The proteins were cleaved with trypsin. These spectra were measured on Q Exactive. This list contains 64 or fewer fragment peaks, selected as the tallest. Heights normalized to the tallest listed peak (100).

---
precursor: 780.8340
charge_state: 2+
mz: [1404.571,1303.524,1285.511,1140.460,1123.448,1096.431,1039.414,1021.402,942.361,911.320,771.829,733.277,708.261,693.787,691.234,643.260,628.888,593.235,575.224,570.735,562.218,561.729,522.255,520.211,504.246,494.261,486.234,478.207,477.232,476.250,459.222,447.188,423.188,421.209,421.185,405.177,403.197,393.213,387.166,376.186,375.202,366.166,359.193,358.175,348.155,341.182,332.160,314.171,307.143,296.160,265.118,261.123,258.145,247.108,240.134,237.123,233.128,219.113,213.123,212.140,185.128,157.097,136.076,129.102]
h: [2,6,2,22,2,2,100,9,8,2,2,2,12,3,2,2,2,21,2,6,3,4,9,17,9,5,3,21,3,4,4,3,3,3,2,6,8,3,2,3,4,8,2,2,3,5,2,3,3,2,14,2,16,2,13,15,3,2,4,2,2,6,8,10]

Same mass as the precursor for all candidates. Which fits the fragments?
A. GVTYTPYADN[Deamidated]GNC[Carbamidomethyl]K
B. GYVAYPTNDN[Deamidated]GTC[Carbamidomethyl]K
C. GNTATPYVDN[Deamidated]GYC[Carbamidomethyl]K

A fits best.

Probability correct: 99%
Fragment annotation: 129.102 -> a2; 136.076 -> imm Y; 157.097 -> b2; 233.128 -> internal-PY-28; 237.123 -> internal-TY-28; 240.134 -> b3-18; 247.108 -> internal-TY-18; 258.145 -> b3; 261.123 -> internal-PY; 265.118 -> internal-TY; 307.143 -> y2; 332.160 -> internal-PYA; 348.155 -> internal-TYT-18; 366.166 -> internal-TYT; 393.213 -> a4; 403.197 -> b4-18; 421.185 -> y3; 421.209 -> b4; 447.188 -> internal-PYAD; 478.207 -> y4; 494.261 -> a5; 504.246 -> b5-18; 520.211 -> y9^2+; 522.255 -> b5; 561.729 -> y10-18^2+; 562.218 -> y10-17^2+; 570.735 -> y10^2+; 593.235 -> y5; 643.260 -> y11-18^2+; 691.234 -> y6-17; 693.787 -> y12-18^2+; 708.261 -> y6; 771.829 -> precursor-18^2+; 942.361 -> y8; 1021.402 -> y9-18; 1039.414 -> y9; 1123.448 -> b11-17; 1140.460 -> y10; 1285.511 -> y11-18; 1303.524 -> y11; 1404.571 -> y12